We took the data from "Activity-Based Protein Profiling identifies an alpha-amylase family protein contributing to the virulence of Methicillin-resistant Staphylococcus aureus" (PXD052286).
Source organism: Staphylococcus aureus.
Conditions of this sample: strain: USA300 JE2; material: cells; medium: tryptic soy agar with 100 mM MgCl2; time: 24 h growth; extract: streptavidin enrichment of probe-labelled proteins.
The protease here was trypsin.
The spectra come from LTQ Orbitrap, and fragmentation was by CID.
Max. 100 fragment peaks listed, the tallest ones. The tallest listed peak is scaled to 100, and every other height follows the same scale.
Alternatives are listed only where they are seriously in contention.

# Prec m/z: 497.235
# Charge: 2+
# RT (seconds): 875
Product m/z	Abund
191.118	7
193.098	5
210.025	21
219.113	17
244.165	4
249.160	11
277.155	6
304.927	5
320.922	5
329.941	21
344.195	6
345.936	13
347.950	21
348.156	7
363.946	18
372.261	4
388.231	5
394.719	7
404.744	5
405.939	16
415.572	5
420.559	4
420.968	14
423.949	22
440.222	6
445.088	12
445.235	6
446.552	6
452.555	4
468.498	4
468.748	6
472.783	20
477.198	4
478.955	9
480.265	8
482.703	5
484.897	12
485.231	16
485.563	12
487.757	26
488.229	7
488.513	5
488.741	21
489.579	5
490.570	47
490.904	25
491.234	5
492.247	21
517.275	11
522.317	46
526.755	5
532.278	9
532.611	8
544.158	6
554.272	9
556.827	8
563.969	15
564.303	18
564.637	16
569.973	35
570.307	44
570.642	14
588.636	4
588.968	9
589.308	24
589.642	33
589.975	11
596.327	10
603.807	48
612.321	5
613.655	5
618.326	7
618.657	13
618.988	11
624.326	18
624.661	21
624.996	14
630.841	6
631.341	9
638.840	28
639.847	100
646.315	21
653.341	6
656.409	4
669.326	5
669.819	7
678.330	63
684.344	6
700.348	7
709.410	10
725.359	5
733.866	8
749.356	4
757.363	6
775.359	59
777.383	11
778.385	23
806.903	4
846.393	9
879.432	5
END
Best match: FAEEENVR
Match confidence: highly likely
Molecular formula: C42H64N12O16 | Monoisotopic mass: 992.4563 Da | Intensity explained: 10% | Bonds covered: 5 of 7 | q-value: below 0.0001 | Neutral mass: 992.455 Da | Residues the ladder does not order: N6-R8
Ions assigned: 191.118 [a2], 219.113 [b2], 348.156 [b3], 388.231 [y3], 477.198 [b4], 488.229 [precursor-H2O^2], 517.275 [y4], 646.315 [y5], 775.359 [y6], 846.393 [y7]